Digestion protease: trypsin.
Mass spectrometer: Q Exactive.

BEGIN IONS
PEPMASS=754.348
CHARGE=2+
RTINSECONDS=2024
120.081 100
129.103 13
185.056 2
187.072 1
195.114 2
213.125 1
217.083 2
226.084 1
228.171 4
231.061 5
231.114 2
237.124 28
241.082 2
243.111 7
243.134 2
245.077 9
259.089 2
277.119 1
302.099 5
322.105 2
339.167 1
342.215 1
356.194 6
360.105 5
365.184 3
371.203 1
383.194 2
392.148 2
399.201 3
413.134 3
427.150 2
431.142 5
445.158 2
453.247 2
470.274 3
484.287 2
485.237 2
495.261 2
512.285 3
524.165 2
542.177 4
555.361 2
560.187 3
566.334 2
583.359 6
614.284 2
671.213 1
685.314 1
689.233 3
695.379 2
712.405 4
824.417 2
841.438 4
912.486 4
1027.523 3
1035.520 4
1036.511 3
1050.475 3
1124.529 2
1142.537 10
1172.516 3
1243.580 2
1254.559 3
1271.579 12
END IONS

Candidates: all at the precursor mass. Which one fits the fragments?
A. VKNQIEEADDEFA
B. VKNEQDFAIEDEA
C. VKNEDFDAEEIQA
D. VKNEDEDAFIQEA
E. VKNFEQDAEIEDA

The peptide is VKNQIEEADDEFA (A). Matched b and y ions stand at 10 for A, 2 for B, 2 for C, 2 for D and 2 for E.

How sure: almost certain
Interpreted peaks:
  237.124 y(2)
  228.171 b(2)
  342.215 b(3)
  470.274 b(4)
  583.359 b(5)
  712.405 b(6)
  841.438 b(7)
  912.486 b(8)
  1142.537 b(10)
  1271.579 b(11)
  453.247 b(4)-NH3
  566.334 b(5)-NH3
  695.379 b(6)-NH3
  824.417 b(7)-NH3
  1124.529 b(10)-H2O
  1254.559 b(11)-NH3
  555.361 a(5)
  1243.580 a(11)
  187.072 int(AD)
  217.083 int(DE-CO)
  231.061 int(DD)
  243.111 int(NQ)
  243.134 int(IE)
  245.077 int(DE)
  277.119 int(EF)
  302.099 int(ADD)
  356.194 int(NQI)
  360.105 int(DDE)
  371.203 int(KNQ)
  392.148 int(DEF)
  431.142 int(EADD)
  445.158 int(EEAD)
  484.287 int(KNQI)
  485.237 int(NQIE)
  120.081 Imm-F